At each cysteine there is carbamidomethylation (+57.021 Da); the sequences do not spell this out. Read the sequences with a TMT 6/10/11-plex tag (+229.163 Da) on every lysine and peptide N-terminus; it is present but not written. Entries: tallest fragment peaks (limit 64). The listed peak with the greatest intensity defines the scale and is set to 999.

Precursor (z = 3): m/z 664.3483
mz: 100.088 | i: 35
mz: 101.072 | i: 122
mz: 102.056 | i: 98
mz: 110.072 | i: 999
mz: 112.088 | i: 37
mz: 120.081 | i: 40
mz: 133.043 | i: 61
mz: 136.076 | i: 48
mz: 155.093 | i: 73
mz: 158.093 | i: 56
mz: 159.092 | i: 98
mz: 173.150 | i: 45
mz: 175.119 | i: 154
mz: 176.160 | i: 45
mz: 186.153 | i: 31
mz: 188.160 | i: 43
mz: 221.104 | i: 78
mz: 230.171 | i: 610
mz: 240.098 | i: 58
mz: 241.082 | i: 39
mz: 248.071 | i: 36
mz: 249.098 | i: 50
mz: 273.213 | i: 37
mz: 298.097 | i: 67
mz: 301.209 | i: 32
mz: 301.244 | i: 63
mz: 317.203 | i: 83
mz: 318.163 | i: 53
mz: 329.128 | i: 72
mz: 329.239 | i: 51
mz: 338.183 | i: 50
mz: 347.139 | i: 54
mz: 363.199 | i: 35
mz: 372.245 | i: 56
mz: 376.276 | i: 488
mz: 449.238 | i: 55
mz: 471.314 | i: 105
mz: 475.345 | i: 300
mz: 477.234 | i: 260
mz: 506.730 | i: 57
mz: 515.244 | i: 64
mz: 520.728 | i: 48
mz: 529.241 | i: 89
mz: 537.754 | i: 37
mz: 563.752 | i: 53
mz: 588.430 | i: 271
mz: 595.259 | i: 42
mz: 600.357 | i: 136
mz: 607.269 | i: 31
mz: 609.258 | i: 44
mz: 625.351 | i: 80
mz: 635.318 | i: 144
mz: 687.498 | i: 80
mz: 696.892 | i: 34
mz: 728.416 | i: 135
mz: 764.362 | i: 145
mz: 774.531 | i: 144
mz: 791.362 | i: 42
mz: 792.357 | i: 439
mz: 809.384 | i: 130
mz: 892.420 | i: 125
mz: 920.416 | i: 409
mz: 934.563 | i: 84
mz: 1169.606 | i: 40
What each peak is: y(1) +K = 376.276, y(2) +V = 475.345, y(3) +L = 588.430, y(4) +V = 687.498, y(5) +S = 774.531, y(6) +C = 934.563, b(1) +S = 317.203, b(2) +C = 477.234, b(4) +WE = 792.357, b(5) +Q = 920.416, b(6)++ +H = 529.241, b(7)++ +C = 609.258, b(6)-NH3++ = 520.728, a(2) = 449.238, a(3) = 635.318, a(4) = 764.362, a(5) = 892.420, int. CS = 248.071, int. HC = 298.097, int. CSV-H2O = 329.128, int. CSV = 347.139, imm Q = 101.072, imm E = 102.056, imm H = 110.072, imm C(cam) = 133.043, imm W = 159.092, cleaved tag = 230.171
Candidates, best first: {"SCWEQHCSVLVK": 0.99}
Bond coverage: 10 of 11
Protein match: E3 ubiquitin-protein ligase ARIH2 (Arih2, Q9Z1K6)
Protein positions: 162-173
Order not shown by the fragments: W3-E4

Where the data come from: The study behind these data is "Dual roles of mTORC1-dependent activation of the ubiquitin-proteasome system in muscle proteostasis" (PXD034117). The sample under study is from Mus musculus. Recorded for this sample: material: skeletal muscle. The digesting enzyme was trypsin. Acquired on Q Exactive HF.